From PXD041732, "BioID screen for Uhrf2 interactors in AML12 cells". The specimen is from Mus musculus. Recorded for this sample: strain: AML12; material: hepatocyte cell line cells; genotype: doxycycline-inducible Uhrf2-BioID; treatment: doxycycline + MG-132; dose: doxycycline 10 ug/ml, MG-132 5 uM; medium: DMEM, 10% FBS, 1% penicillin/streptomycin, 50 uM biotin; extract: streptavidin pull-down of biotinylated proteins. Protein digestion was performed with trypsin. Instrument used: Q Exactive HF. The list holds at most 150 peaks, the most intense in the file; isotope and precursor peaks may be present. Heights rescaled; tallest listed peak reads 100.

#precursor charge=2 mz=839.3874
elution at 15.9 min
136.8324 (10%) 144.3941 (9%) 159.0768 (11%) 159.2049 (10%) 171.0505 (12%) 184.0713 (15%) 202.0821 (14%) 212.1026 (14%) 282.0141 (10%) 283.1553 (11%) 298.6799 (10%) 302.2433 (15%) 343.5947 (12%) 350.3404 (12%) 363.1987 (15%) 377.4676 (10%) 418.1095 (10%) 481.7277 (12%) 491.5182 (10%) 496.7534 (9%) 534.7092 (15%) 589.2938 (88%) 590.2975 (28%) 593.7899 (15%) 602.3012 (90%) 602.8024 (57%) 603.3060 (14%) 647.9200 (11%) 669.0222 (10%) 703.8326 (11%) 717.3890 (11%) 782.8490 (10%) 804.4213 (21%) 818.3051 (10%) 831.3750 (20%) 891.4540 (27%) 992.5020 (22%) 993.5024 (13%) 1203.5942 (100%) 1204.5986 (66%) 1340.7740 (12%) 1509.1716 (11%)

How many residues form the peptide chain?
Length: 16 residues.

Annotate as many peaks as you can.
363.1987 → y3
589.2938 → y5
717.3890 → y6
804.4213 → y7
891.4540 → y8
992.5020 → y9
496.7534 → y9(2+)
1203.5942 → y11
602.3012 → y11(2+)
159.0768 → b2
593.7899 → y11-NH3(2+)
184.0713 → int NS-H2O
202.0821 → int NS
212.1026 → int PN
590.2975 → y5+i
602.8024 → y11(2+)+i
603.3060 → y11(2+)+2i
993.5024 → y9+i
1204.5986 → y11+i

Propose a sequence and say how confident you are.
SANSDPNTSSKPESTR (firm, 99%)

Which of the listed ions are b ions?
b2.

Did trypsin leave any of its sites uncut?
None present.

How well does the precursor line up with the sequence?
The mass error is 0.0 ppm, as the calculated m/z is 839.3874.

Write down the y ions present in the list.
y3, y5, y6, y7, y8, y9 and y11.